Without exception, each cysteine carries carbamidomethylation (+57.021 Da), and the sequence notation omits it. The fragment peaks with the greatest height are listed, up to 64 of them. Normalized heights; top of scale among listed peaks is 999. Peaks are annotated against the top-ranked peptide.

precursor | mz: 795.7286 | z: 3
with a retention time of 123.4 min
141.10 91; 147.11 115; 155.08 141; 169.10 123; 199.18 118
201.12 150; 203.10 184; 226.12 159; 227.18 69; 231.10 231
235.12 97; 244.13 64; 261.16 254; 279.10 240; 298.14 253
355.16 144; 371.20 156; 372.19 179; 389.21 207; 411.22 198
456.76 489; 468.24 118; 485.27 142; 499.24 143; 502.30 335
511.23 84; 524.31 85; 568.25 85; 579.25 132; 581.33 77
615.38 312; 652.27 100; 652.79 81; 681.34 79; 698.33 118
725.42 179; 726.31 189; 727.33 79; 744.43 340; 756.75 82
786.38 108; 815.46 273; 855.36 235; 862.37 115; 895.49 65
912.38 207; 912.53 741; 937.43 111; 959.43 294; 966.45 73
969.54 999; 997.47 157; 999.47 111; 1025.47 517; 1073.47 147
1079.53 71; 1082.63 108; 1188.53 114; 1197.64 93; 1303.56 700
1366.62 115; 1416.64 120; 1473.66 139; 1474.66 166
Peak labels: y1 +K (147.11), y2 +N (261.16), y3 +Q (389.21), y4 +L (502.30), y5 +L (615.38), y6 +E (744.43), y7 +A (815.46), y8++ +P (456.76), y9 +G (969.54), y9++ (485.27), y10 +I (1082.63), y11 +D (1197.64), b2 +TE (231.10), b5 +NPH (579.25), b6 +F (726.31), b7 +E (855.36), b8 +G (912.38), b9 +I (1025.47), b10 +Y (1188.53), b11 +D (1303.56), b12 +I (1416.64), b13 +G (1473.66), y2-NH3 (244.13), y3-H2O (371.20), y3-NH3 (372.19), y8-NH3 (895.49), a2 (203.10), a6 (698.33), a9 (997.47), int. PA-CO (141.10), int. GP (155.08), int. PA (169.10), int. LL-CO (199.18), int. GPA (226.12), int. LL (227.18), int. PH (235.12), int. YD (279.10), int. PAE (298.14), int. GPAE (355.16), int. PAEL (411.22), int. PHFE (511.23), int. PAELL (524.31), int. PHFEG (568.25), int. PHFEGI (681.34), b13 13C (1474.66)
Call: TENPHFEGIYDIGPAELLQNK
Est. probability: 99%
Precursor error: -0.4 ppm | Intensity explained: 76% | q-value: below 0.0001 | From protein: Sulfurtransferase (B9G79_01755, A0A1Z3N4R3) | Residues: 17-37 | Species: Bdellovibrio bacteriovorus | Neutral mass: 2384.164 Da | Order not fixed by the main ion series: T1-E2, N3-H5

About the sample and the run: Sample details: organism: Bdellovibrio bacteriovorus; material: cells; extract: whole cell extract; method: Q Exactive, HCD, 120 min gradient. The protein sample was treated with trypsin for digestion. Peptides were fragmented with HCD.